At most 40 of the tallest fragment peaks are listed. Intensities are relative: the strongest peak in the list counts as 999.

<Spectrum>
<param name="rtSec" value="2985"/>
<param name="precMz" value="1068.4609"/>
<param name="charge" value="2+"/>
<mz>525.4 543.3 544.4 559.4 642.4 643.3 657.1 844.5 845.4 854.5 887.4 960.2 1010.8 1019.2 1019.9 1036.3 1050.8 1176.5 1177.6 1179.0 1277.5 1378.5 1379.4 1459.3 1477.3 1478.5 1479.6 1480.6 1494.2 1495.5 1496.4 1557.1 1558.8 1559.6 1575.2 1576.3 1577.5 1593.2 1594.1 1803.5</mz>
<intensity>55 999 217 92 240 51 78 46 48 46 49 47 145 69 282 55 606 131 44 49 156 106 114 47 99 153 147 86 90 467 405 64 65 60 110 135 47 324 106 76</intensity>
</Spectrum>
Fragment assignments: 525.4 = y5-H2O+, 543.3 = y5+, 544.4 = y5+ M+1, 559.4 = b5-H3PO4+, 642.4 = y6+, 643.3 = y6+ M+1, 657.1 = b5+, 887.4 = y8+, 960.2 = b8+, 1019.9 = precursor-H3PO4++, 1176.5 = y10+, 1177.6 = y10+ M+1, 1277.5 = y11+, 1378.5 = y12+, 1379.4 = y12+ M+1, 1477.3 = b12-NH3+, 1494.2 = b12+, 1495.5 = b13-H3PO4+, 1496.4 = b13-H3PO4+ M+1, 1576.3 = b13-NH3+, 1577.5 = b13-NH3+ M+1, 1593.2 = b13+ or y14+, 1803.5 = b15+
Leading candidate: S[+79.9663]FDNLTTTC[+57.0215]ENMVPLASR
Estimated confidence: 0.90
Competing matches: SFDNLT[+79.9663]TTC[+57.0215]ENMVPLASR (0.05)
The peaks do not settle the modification site.
Formula: C85H139N24O34PS2; Bonds covered: 8 of 17; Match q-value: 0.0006; From protein: Phosphatidylinositol-3,5-bisphosphate 3-phosphatase MTMR3 (Mtmr3, Q8K296); Location: 613-630; Protein's organism: Mus musculus; Precursor neutral mass: 2134.907 Da; Order not shown by the fragments: S1-L5, C9-E10, N11-M12, P14-L15, A16-R18

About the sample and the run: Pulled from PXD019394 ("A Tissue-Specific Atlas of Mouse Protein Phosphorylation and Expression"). The sample material stems from Mus musculus. The proteins were cleaved with trypsin. Tandem mass spectra were obtained on LTQ Orbitrap by means of CID fragmentation. Fragment tolerance: 0.5 m/z.